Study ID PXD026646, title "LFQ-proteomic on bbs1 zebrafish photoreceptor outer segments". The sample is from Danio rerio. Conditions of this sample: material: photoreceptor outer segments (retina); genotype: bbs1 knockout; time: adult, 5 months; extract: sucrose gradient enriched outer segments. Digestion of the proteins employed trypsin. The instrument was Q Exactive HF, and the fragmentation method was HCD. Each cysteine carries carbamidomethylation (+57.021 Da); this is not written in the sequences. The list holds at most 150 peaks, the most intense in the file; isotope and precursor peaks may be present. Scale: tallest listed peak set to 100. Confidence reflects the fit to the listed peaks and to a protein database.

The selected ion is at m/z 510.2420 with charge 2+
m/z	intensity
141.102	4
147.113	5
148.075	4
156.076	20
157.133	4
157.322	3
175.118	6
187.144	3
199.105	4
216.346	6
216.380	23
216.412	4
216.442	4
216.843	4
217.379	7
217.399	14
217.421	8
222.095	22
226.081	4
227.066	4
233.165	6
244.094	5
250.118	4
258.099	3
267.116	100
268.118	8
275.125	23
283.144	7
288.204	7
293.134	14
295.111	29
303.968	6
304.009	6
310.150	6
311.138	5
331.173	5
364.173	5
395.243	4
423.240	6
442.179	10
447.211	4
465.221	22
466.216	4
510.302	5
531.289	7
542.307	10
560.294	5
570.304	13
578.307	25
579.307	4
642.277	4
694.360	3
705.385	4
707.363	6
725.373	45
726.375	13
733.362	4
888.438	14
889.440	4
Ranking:
  MYFLTAHH | near certain
Calculated monoisotopic mass: 1018.4695 Da
Mass error: -0.0 ppm
Intensity explained: 61%
Backbone bonds with an ion: 7 of 7
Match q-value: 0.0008
Source protein: Protease 1 (P15636)
Termini: one end was not made by the enzyme
Peak labels: 156.076 = y1, 293.134 = y2, 364.173 = y3, 465.221 = y4, 578.307 = y5, 725.373 = y6, 888.438 = y7, 295.111 = b2, 442.179 = b3, 275.125 = y2-H2O, 447.211 = y4-H2O, 560.294 = y5-H2O, 707.363 = y6-H2O, 267.116 = a2, 283.144 = internal YF-CO, 310.150 = internal TAH, 311.138 = internal YF, 268.118 = a2 isotope, 579.307 = y5 isotope, 726.375 = y6 isotope, 889.440 = y7 isotope